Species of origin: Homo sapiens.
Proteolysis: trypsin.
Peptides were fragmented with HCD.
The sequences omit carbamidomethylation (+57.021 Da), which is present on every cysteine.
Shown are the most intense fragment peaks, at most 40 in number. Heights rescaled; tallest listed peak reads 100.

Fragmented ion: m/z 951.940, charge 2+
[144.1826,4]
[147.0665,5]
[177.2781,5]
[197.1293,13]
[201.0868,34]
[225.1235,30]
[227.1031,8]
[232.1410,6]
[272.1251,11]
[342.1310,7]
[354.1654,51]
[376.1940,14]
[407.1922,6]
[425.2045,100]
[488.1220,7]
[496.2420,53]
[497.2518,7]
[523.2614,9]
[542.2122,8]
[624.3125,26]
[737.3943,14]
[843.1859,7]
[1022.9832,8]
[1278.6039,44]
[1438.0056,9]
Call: [-17.0265]-QLEAAEPEDAELTFGSGR, 99%
PTMs: cyclisation to pyroglutamate on the N-terminus
Formula: C81H123N21O32
Theoretical neutral mass: 1901.8643 Da
Taxon: Homo sapiens
Neutral mass: 1901.865 Da
Identified fragments:
y2	232.1410
y4	376.1940
y5	523.2614
y6	624.3125
y7	737.3943
y12	1278.6039
b2	225.1235
b3	354.1654
b4	425.2045
b5	496.2420
b4-H2O	407.1922
a2	197.1293
internal-EA	201.0868
internal-EP	227.1031
internal-EAA	272.1251
internal-PED	342.1310
internal-PEDAE	542.2122